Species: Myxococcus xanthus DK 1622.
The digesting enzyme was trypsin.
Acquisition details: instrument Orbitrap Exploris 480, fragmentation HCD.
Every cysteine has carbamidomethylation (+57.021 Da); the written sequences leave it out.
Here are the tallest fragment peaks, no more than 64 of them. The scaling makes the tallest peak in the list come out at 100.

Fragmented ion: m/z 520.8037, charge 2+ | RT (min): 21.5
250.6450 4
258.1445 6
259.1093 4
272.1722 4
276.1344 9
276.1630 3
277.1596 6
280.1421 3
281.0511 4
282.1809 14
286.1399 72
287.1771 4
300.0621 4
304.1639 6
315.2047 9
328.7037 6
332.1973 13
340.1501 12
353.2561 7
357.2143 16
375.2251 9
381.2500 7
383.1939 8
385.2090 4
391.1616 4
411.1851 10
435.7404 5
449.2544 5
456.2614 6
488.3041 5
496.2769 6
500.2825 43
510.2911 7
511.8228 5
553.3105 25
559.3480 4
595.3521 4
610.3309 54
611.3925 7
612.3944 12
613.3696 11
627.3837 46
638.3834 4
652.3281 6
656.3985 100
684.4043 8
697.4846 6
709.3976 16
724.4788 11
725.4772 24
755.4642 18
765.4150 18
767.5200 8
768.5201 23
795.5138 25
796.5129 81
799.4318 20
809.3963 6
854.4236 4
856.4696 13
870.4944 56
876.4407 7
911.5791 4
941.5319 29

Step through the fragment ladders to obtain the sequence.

A neutral mass of 1039.593 Da follows from the precursor at m/z 520.8037 with charge 2+.

y ladder as read from the C-terminus, with water plus a proton (19.018) as the base:
y? 375.2251: +356.2073 = a gap, left open
y? 488.3041: +113.0790 = L/I
y? 559.3480: +71.0439 = A
y? 656.3985: +97.0505 = P
y? 755.4642: +99.0657 = V
y? 870.4944: +115.0302 = D
y? 941.5319: +71.0375 = A
End of the y ladder to MH+: 99.07 = V

Reading the b ions from the N-terminus, with a proton (1.007) as the start:
b? 286.1399: +285.1326 = a gap that may be E + R, or V + W (this step gives no order)
b? 385.2090: +99.0691 = V

What the steps support is VADVPAL[356.2073 Da]; they leave the rest open. Each L may be isoleucine.

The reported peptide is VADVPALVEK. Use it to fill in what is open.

Gap 356.2073 -> VEK (356.206)
Whole peptide: calculated 1039.591 Da, measured 1039.593.

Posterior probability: 99%
Labelled peaks: [(258.1445, "a(3)"), (282.1809, "internal PAL"), (286.1399, "b(3)"), (328.7037, "y(6)^2+"), (357.2143, "y(3)-H2O"), (375.2251, "y(3)"), (381.2500, "internal VPAL"), (383.1939, "internal ADVP"), (385.2090, "b(4)"), (488.3041, "y(4)"), (510.2911, "internal PALVE"), (559.3480, "y(5)"), (638.3834, "y(6)-H2O"), (656.3985, "y(6)"), (755.4642, "y(7)"), (870.4944, "y(8)"), (941.5319, "y(9)")]